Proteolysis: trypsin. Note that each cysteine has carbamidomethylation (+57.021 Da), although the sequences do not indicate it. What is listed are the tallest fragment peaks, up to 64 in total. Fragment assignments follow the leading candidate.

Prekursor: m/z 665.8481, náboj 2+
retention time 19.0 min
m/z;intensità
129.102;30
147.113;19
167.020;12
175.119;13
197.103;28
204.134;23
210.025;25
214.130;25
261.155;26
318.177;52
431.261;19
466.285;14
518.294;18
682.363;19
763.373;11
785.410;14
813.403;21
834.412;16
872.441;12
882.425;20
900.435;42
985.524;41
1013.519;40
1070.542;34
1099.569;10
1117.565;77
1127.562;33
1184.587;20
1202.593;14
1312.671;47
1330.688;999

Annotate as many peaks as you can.
- 129.102: y1-H2O
- 147.113: y1
- 197.103: b2-NH3
- 204.134: y2
- 214.130: b2
- 261.155: y3
- 318.177: y4
- 431.261: y5
- 518.294: y6
- 682.363: b7
- 763.373: y8
- 785.410: a8
- 813.403: b8
- 834.412: y9
- 872.441: a9
- 882.425: b9-H2O
- 900.435: b9
- 985.524: a10
- 1013.519: b10
- 1070.542: b11
- 1099.569: a12
- 1117.565: y12
- 1127.562: b12
- 1184.587: b13
- 1330.688: parent

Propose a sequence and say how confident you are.
GRPSVANMSLGGGK (99%)

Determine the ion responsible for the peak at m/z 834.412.
The annotation at m/z 834.412 is y9, which stands for the last 9 residues (ANMSLGGGK), charge 1+.

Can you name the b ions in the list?
b2, b7, b8, b9, b10, b11, b12 and b13.

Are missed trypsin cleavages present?
Count: 0.

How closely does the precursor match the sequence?
The calculated value is m/z 665.8484, and the resulting error is -0.5 ppm.